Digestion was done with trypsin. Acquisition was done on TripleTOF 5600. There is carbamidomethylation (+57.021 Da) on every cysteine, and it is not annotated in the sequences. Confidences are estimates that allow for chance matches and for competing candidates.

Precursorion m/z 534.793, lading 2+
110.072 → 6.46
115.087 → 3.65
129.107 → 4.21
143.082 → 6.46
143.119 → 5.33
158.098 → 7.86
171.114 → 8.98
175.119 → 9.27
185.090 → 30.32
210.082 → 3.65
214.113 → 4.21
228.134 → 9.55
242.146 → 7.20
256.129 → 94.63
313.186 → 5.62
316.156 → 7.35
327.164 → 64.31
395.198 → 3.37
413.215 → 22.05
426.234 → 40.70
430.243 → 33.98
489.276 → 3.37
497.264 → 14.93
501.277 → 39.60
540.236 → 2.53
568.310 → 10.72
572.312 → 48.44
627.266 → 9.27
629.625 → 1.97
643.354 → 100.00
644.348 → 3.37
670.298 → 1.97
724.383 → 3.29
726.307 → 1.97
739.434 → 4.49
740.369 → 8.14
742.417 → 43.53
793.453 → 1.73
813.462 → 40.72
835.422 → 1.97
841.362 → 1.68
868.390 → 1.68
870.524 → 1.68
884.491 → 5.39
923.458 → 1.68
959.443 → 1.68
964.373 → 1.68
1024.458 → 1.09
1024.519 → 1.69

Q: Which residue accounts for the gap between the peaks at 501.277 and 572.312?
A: The residue mass of alanine (A) is 71.037, which matches the gap of 71.035.

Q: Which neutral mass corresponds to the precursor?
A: 1067.571 Da, the result of (m/z minus 1.00728) times 2.

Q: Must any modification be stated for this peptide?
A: Yes, the following: acetylation on the N-terminus.

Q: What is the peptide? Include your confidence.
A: {"[Acetyl]-AAAAVAAAPSAR": 0.99}

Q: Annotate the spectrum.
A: int. AA-CO = 115.087; int. AA = 143.082; int. AV-CO = 143.119; int. AV = 171.114; y(1)+ = 175.119; b(2)+ = 185.090; a(3)+ = 228.134; b(3)+ = 256.129; int. AAAV = 313.186; y(3)-NH3+ = 316.156; b(4)+ = 327.164; y(4)-NH3+ = 413.215; b(5)+ = 426.234; y(4)+ = 430.243; b(6)+ = 497.264; y(5)+ = 501.277; b(7)+ = 568.310; y(6)+ = 572.312; y(7)+ = 643.354; y(8)+ = 742.417; y(9)+ = 813.462; y(10)+ = 884.491